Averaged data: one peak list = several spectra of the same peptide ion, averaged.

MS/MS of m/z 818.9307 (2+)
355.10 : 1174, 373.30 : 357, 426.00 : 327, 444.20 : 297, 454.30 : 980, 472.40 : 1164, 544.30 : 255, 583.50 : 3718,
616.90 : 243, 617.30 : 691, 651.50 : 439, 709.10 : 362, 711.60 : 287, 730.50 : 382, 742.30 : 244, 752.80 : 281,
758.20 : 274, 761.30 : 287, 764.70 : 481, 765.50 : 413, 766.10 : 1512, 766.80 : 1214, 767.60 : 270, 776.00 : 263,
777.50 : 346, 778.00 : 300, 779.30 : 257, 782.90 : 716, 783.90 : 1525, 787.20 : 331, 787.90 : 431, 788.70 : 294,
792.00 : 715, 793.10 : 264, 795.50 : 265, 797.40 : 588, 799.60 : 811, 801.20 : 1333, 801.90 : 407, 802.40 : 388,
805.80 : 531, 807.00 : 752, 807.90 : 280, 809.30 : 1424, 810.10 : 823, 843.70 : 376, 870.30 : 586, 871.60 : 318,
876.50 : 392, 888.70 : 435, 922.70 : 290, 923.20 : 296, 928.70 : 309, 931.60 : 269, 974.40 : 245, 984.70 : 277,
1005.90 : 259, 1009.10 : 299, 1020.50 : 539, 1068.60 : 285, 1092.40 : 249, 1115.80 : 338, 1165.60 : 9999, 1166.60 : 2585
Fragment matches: 617.30 is y5 | 730.50 is y6 +L | 1068.60 is y9 +PQL | 1165.60 is y10 +P | 583.50 is y10^2+ | 373.30 is b3 +EDQ | 472.40 is b4 +V | 1020.50 is b9 | 355.10 is b3-18 | 454.30 is b4-18 | 444.20 is a4 | 1166.60 is y10 13C
Rank 1: EDQVPPQLLDLQNK
Probability: 90%
PTMs: none
Intensity explained: 47%
Cleavages seen: 5 of 13
Protein match: Spindle pole body component alp4 (alp4, Q9Y705)
Protein's organism: Schizosaccharomyces pombe
Stretches of unproven order: E1-Q3, P6-L8, D10-K14

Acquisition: The material is from Schizosaccharomyces pombe. Fragmentation method: CID. Fragment masses are of low resolution, good to about 0.5 m/z.